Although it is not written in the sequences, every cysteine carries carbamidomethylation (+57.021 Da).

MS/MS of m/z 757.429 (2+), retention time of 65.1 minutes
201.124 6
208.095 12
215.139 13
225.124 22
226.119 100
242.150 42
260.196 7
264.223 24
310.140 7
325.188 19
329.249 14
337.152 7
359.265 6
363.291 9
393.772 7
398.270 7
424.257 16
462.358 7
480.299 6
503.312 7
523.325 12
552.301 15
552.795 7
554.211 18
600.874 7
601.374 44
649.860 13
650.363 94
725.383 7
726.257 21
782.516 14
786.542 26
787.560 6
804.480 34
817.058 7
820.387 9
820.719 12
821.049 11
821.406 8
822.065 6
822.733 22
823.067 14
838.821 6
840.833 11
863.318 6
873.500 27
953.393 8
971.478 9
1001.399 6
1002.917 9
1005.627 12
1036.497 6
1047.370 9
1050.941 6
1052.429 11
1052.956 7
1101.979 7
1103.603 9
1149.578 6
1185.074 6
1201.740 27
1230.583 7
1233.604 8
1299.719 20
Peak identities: 215.139: b2 | 264.223: y2 | 325.188: int(PNL) | 329.249: int(PVK[+4.0251]) | 480.299: y4 | 503.312: y9-H3PO4^2 | 552.301: y9^2 | 601.374: y11-H3PO4^2 | 650.363: y11^2 | 804.480: y7 | 873.500: y8-H3PO4 | 971.478: y8 | 1005.627: y9-H3PO4 | 1103.603: y9 | 1201.740: y11-H3PO4 | 1233.604: b11-NH3 | 1299.719: y11
Match: TIPVK[+4.0251]S[+79.9663]PNLSEIK[+4.0251] (confidence 0.99)
Molecular formula: C64H105[2H]8N16O23P | Backbone bonds with an ion: 6 of 12 | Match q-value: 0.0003 | Protein: Inactive tyrosine-protein kinase PEAK1 (PEAK1, Q9H792) | Protein positions: 582-594

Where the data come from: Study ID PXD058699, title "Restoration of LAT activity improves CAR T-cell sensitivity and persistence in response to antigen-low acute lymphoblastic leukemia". Derived from Homo sapiens. For digestion, trypsin was used. Recorded with HCD fragmentation (instrument: Q Exactive HF-X).